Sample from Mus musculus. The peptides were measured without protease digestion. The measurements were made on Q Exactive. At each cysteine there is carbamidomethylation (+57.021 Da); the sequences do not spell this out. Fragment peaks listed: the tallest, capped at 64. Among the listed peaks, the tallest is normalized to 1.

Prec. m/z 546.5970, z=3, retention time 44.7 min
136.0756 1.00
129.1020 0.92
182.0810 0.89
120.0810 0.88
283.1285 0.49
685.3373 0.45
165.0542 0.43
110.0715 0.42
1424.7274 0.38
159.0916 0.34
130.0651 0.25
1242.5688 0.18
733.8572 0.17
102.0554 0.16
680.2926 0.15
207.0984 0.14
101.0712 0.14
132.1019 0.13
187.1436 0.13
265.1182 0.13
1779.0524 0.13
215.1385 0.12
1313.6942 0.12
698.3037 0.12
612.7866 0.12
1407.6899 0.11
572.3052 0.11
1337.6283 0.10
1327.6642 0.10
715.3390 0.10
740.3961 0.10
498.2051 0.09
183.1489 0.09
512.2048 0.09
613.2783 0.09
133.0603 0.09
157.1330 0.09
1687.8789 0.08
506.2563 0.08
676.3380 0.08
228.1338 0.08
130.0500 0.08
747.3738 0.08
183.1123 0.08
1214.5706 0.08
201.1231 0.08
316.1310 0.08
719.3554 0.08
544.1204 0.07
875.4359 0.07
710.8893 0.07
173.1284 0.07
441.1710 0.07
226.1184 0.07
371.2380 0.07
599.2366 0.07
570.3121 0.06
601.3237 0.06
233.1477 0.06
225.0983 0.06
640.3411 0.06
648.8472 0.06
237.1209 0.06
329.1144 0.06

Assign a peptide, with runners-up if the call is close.
TSHDASVKEWTITY
Assignment confidence: 99%

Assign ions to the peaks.
136.0756 Y immonium, 182.0810 y_1+, 283.1285 y_2+, 110.0715 H immonium, 159.0916 W immonium, 1242.5688 b_11+, 102.0554 E immonium, 680.2926 b_7-H2O+, 265.1182 y_2-H2O+, 698.3037 b_7+, 612.7866 b_11-H2O++, 1337.6283 b_12-H2O+, 512.2048 b_5+, 613.2783 b_11-NH3++, 1214.5706 a_11+, 441.1710 b_4+, 599.2366 b_6+

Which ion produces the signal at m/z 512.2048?
The annotation at m/z 512.2048 is b_5+, which stands for the first 5 residues (TSHDA), charge 1+.

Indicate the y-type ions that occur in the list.
y1 and y2.